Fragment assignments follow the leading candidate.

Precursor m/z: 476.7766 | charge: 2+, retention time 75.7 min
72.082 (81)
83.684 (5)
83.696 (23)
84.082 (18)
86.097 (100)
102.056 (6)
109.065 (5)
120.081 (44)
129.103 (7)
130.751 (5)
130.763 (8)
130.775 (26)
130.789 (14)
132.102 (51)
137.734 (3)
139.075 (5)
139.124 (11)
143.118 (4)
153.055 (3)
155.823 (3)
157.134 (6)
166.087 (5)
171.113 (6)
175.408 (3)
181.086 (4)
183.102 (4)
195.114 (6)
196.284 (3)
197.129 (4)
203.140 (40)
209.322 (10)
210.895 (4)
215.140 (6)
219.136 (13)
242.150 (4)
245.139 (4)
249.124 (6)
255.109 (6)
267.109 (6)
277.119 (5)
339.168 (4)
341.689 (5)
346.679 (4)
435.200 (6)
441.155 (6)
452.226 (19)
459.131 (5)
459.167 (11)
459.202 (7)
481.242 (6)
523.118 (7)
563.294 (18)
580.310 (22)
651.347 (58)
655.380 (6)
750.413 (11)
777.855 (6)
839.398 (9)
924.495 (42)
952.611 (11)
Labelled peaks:
m/z 132.102: y1
m/z 203.140: y2
m/z 267.109: b2
m/z 481.242: b4
m/z 580.310: b5
m/z 651.347: b6
m/z 750.413: b7
m/z 143.118: int. VA-28
m/z 171.113: int. VA
m/z 197.129: int. TL-18
m/z 215.140: int. TL
m/z 242.150: int. AVA
m/z 72.082: immonium V
m/z 86.097: immonium L/I
m/z 102.056: immonium E
Candidate: HETLVAVAL
ID confidence: 99%
Theoretical neutral mass: 951.5389 Da
Explained intensity: 49%
Bonds covered: 6 of 8
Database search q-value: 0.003
Source protein: Zinc transporter ZIP3 (SLC39A3, Q9BRY0)
Residues: 207-215
Species: Homo sapiens
Order not fixed by the main ion series: H1-E2, T3-L4

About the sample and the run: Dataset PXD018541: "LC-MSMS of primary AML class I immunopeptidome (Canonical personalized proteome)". Species sampled: Homo sapiens. Conditions of this sample: material: leukemic blasts; clinical group: acute myeloid leukemia; extract: MHC class I peptides. Undigested sample; no protease applied. Recorded on Q Exactive HF.